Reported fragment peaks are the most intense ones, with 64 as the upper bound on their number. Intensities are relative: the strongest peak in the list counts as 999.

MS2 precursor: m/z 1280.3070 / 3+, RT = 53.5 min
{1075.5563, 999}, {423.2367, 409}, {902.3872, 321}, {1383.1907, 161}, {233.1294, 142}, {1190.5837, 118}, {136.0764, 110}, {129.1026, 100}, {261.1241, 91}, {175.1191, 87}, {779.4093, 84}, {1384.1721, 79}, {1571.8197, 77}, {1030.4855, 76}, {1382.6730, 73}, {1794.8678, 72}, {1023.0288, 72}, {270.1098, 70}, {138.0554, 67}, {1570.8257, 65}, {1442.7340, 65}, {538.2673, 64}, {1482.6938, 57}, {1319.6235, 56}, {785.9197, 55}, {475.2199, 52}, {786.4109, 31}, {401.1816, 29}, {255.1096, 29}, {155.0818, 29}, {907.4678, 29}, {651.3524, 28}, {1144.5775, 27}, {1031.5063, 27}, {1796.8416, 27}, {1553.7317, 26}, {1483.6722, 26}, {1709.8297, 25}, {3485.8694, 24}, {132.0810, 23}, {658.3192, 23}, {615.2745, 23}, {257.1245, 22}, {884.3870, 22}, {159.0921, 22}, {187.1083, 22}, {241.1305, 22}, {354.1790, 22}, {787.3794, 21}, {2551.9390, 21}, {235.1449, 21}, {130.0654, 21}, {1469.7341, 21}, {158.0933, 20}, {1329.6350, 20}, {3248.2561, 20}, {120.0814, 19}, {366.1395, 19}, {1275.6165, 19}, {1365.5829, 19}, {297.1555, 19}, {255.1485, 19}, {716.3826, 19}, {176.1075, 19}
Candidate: ATDVDREDKLWLKPYVDLQAYEDPAQGALDFTR [firm, 99%]
Modified residues: none
Theoretical neutral mass: 3837.8850 Da
Protein's organism: Homo sapiens
Measured neutral mass: 3837.899 Da
Order not shown by the fragments: A1-R6, E7-D8, L10-L12, P14-D17, L18-Q19, P24-A25, G27-A28, F31-T32
Fragment annotation:
- imm(F), 120.0814
- imm(Y), 136.0764
- b2-H2O, 155.0818
- y1-NH3, 158.0933
- imm(W), 159.0921
- y1, 175.1191
- internal AQG, 257.1245
- y4-NH3^2, 261.1241
- b3-H2O, 270.1098
- internal PAQ, 297.1555
- internal PAQG, 354.1790
- internal DRE, 401.1816
- y3, 423.2367
- internal PYVD, 475.2199
- y4, 538.2673
- y5, 651.3524
- b6, 658.3192
- y7, 779.4093
- b13^2, 785.9197
- b8-H2O, 884.3870
- b8, 902.3872
- y8, 907.4678
- b17^2, 1023.0288
- b9, 1030.4855
- y10, 1075.5563
- y11, 1190.5837
- y12, 1319.6235
- b23^2, 1382.6730
- b12, 1442.7340
- y13, 1482.6938
- y14, 1553.7317
- b13, 1570.8257
- b13 isotope, 1571.8197
- y16, 1794.8678

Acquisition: Taxonomy: Homo sapiens. The peptides come from proteins digested with trypsin. Which fragmentation method? HCD.